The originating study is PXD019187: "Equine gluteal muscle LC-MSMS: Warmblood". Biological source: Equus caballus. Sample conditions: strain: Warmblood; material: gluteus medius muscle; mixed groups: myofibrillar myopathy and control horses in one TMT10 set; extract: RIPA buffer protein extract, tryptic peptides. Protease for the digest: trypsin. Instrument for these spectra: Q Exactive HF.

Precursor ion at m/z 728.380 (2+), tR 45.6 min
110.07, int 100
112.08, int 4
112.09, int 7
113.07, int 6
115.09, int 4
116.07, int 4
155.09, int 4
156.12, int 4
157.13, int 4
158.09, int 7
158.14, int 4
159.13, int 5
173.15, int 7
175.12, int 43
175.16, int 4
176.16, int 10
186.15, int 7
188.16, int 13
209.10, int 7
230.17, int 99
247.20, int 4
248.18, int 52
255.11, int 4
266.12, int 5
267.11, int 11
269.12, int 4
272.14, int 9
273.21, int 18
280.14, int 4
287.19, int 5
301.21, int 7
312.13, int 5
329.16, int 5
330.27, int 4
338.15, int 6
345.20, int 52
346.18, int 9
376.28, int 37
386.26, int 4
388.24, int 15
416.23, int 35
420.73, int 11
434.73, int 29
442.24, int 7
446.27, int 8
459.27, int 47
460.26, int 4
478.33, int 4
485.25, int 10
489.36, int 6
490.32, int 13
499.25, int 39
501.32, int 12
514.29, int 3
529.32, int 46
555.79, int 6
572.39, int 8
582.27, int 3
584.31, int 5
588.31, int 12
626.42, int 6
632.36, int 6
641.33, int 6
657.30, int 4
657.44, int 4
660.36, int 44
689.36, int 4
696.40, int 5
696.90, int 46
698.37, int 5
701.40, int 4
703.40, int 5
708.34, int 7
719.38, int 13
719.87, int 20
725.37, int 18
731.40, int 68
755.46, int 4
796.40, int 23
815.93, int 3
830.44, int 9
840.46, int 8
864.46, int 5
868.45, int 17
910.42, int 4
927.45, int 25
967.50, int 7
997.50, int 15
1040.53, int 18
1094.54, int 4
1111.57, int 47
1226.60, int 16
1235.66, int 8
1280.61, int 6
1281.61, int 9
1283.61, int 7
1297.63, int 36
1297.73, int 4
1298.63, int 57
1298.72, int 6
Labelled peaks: {"y1 +R": 175.12, "y3 +GN": 346.18, "y4 +L": 459.27, "y5 +E": 588.31, "y6 +H": 725.37, "y7 +A": 796.40, "y8 +M": 927.45, "y9 +L": 1040.53, "y10 +A": 1111.57, "b1 +(tmt)-D": 345.20, "b2 +A": 416.23, "b3 +L": 529.32, "b4 +M": 660.36, "b5 +A": 731.40, "b6 +H": 868.45, "b6^2+": 434.73, "b7 +E": 997.50, "b7^2+": 499.25, "b8^2+ +L": 555.79, "b9^2+ +G": 584.31, "b10^2+ +N": 641.33, "y1-NH3": 158.09, "y2-NH3": 272.14, "y3-NH3": 329.16, "y4-NH3": 442.24, "y6-NH3": 708.34, "y8-NH3": 910.42, "y10-NH3": 1094.54, "a2": 388.24, "a3": 501.32, "a4": 632.36, "a5": 703.40, "a6": 840.46, "parent-H2O^2+": 719.38, "parent-NH3^2+": 719.87, "int AH": 209.10, "int HE": 267.11, "int AHE": 338.15, "Imm-H": 110.07, "Imm-R-NH3": 112.09, "whole tag": 230.17, "y4 isotope": 460.26}
Rank 1: (tmt)-DALMAHELGNR, probability 0.99
Modifications: a TMT 6/10/11-plex tag on the N-terminus
Monoisotopic mass: 1454.7503 Da
Intensity explained: 63%
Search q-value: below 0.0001
Neutral mass: 1454.745 Da
Stretches of unproven order: none